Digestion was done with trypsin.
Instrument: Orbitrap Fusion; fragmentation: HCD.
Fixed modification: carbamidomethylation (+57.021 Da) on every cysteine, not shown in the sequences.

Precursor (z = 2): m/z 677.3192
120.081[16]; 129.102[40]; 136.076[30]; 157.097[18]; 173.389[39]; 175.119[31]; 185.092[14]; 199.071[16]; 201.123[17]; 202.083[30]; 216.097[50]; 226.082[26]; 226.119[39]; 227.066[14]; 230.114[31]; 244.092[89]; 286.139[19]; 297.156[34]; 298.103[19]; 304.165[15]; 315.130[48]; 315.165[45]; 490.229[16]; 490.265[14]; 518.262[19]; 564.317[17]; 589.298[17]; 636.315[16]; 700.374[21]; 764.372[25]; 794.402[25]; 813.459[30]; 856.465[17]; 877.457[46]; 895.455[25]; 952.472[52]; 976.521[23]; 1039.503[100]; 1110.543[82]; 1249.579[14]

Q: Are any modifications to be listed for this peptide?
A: Yes. The peptide carries the following: formylation on T11.

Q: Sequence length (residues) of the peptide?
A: A total of 12 residues.

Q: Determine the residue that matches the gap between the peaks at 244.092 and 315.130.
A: The gap equals 71.038 and corresponds to alanine (A), which has a residue mass of 71.037.

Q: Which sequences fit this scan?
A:
- NEASGTTELFT(+27.99)R (prob. 90%)

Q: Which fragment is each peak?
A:
* 175.12 = y1+
* 304.17 = y2+
* 564.32 = y4+
* 794.40 = y6+
* 895.46 = y7+
* 952.47 = y8+
* 1039.50 = y9+
* 1110.54 = y10+
* 244.09 = b2+
* 315.13 = b3+
* 877.46 = y7-H2O+
* 226.08 = b2-H2O+
* 227.07 = b2-NH3+
* 298.10 = b3-NH3+
* 216.10 = a2+
* 120.08 = immonium F